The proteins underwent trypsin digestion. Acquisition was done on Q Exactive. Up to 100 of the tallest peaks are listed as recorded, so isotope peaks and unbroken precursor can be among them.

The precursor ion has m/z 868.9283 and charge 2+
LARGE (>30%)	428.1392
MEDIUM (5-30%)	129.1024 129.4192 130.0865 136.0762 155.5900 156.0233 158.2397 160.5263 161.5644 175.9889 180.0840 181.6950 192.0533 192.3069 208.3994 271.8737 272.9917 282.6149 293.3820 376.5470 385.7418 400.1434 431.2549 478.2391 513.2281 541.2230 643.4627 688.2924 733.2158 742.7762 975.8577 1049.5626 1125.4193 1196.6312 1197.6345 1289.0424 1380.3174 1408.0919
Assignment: C(pyrocam)FHIFYQVLNGLDK [low, 40%]; something unlisted [low, 60%]
Measured neutral mass: 1735.842 Da
Peak assignments:
428.1392 → b3
1197.6345 → y10 isotope
1196.6312 → y10
400.1434 → a3
541.2230 → b4
513.2281 → a4
1049.5626 → y9
136.0762 → immonium Y
129.1024 → y1-H2O
688.2924 → b5
130.0865 → y1-NH3